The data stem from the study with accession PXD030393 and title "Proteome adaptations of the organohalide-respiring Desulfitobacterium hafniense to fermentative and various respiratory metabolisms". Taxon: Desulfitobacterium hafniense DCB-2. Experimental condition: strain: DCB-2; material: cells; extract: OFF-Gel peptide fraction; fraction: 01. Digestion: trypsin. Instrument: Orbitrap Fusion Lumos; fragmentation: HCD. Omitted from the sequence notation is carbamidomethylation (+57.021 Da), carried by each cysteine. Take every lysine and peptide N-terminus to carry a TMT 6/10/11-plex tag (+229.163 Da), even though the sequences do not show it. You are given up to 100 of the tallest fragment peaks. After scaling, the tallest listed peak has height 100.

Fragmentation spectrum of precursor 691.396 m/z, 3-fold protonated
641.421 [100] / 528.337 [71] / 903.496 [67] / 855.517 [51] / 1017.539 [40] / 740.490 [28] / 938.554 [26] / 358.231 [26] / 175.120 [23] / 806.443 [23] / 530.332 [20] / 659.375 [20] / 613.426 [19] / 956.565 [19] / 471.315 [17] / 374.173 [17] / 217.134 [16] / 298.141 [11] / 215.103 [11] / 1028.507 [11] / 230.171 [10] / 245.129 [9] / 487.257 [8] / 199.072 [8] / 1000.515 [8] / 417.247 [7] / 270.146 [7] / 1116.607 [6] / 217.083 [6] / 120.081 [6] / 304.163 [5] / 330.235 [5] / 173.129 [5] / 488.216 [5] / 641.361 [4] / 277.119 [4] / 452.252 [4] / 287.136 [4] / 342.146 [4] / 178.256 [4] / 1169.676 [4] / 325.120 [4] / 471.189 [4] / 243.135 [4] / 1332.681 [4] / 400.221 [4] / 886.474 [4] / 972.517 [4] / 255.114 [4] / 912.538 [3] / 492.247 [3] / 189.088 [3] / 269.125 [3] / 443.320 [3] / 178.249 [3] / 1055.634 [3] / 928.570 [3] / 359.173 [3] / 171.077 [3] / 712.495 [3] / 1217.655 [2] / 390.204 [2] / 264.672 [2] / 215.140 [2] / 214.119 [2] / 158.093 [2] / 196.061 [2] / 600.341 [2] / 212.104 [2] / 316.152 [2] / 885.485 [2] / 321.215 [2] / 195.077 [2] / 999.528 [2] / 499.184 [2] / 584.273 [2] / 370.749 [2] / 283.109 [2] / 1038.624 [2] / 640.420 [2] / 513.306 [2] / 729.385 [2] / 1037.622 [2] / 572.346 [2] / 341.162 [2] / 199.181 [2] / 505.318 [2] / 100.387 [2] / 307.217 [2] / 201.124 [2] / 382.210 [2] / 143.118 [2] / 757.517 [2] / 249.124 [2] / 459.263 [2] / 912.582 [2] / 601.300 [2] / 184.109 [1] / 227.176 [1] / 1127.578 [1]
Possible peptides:
  QLGIVDTVNPFELLER - confident
Mods: only the fixed ones; Elemental formula: C91[13C]4H155N22[15N]O28; Calculated monoisotopic mass: 2071.1516 Da; Share of listed intensity explained: 89%; Bond coverage: 15 of 15; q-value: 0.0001; Species: Desulfitobacterium hafniense; Measured neutral mass: 2071.166 Da; Stretches of unproven order: none
Peak annotations: 641.42 b4+ | 528.34 b3+ | 903.50 y7+ | 855.52 b6+ | 1017.54 y8+ | 740.49 b5+ | 938.55 b7-H2O+ | 358.23 b1+ | 175.12 y1+ | 806.44 y6+ | 530.33 y4+ | 659.38 y5+ | 613.43 a4+ | 956.57 b7+ | 471.32 b2+ | 374.17 internal-PFE | 217.13 internal-PF-CO | 298.14 internal-VDT-H2O | 215.10 internal-VD | 230.17 tag ion | 245.13 internal-PF | 487.26 internal-PFEL | 199.07 internal-DT-H2O | 1000.52 y8-NH3+ | 417.25 y3+ | 1116.61 y9+ | 217.08 internal-DT | 120.08 imm. F | 304.16 y2+ | 330.24 a1+ | 173.13 internal-TV-CO | 488.22 internal-NPFE | 641.36 y5-H2O+ | 277.12 internal-FE | 452.25 y7++ | 287.14 y2-NH3+ | 1169.68 b9+ | 243.14 internal-EL | 1332.68 y11+ | 400.22 y3-NH3+ | 886.47 y7-NH3+ | 189.09 internal-DT-CO | 443.32 a2+ | 1055.63 b8+ | 928.57 a7+ | 359.17 internal-NPF | 712.50 a5+ | 1217.66 y10+ | 390.20 internal-FEL | 215.14 internal-EL-CO | 214.12 internal-VN | 158.09 y1-NH3+ | 600.34 internal-PFELL | 212.10 internal-NP | 316.15 internal-VDT | 885.49 y7-H2O+ | 999.53 y8-H2O+ | 1038.62 b8-H2O+ isotope | 513.31 y4-NH3+ | 729.39 internal-PFELLE | 1037.62 b8-H2O+ | 199.18 internal-LL-CO | 201.12 internal-TV | 249.12 internal-FE-CO | 184.11 internal-NP-CO | 227.18 internal-LL